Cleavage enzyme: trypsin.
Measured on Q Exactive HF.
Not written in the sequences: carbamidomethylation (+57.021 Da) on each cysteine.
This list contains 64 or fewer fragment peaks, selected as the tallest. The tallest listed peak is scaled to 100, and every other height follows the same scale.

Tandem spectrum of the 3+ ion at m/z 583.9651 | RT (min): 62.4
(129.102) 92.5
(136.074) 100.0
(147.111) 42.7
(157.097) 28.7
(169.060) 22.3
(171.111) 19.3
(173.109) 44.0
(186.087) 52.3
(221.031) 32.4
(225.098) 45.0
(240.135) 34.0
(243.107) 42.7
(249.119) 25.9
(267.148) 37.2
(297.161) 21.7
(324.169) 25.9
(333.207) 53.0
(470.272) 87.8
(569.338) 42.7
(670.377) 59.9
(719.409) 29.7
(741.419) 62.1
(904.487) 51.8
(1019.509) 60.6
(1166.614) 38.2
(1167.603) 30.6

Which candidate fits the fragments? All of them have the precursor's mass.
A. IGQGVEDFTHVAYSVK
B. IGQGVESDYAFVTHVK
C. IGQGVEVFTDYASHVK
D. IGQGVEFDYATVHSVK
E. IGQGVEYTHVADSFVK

Answer: D

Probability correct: 99%
Peak assignments: y(1) at 147.111, y(3) at 333.207, y(4) at 470.272, y(5) at 569.338, y(6) at 670.377, y(7) at 741.419, y(8) at 904.487, y(9) at 1019.509, b(2) at 171.111, y(1)-H2O at 129.102, internal GV at 157.097, internal GQ at 186.087, internal HS at 225.098, internal GQG at 243.107, imm(Y) at 136.074